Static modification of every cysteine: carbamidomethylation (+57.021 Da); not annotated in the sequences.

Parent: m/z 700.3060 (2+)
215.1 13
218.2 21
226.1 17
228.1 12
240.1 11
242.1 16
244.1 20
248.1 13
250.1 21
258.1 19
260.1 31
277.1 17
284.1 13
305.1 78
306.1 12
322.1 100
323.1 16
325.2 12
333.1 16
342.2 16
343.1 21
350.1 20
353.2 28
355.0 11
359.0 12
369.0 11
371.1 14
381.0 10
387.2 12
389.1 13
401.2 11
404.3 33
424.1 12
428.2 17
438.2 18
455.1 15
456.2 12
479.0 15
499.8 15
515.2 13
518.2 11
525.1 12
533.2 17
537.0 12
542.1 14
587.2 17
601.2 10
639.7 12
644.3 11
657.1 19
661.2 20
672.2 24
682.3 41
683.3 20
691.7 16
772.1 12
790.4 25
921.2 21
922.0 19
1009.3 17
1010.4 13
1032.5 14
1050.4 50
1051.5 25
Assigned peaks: {"218.2": "y2+ +AK", "404.3": "y3+ +W", "533.2": "y4+ +E", "661.2": "y5+ +Q", "790.4": "y6+ +E", "921.2": "y7+ +M", "1050.4": "y8+ +E", "350.1": "b2+ +WY", "479.0": "b3+ +E", "515.2": "y4-H2O+", "644.3": "y5-NH3+", "322.1": "a2+", "1051.5": "y8+ iso1"}
Interpretation: WYEMEQEWAK
Est. probability: 99%
Calculated monoisotopic mass: 1398.5914 Da
Precursor mass error: +4.3 ppm
Share of listed intensity explained: 30%
Backbone bonds with an ion: 7 of 9
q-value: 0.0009
Protein: Toxin YeeF (yeeF, O31506)
Measured neutral mass: 1398.597 Da

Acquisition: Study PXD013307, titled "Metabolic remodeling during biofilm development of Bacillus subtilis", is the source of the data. Sample from Bacillus subtilis subsp. subtilis NCIB 3610 = ATCC 6051 = DSM 10. The sample: strain: NCIB 3610; material: pellicle biofilm cells; time: 32 h. Enzymatic digestion was performed using trypsin. Fragmentation type: HCD. Fragment m/z values are accurate only to about 0.5.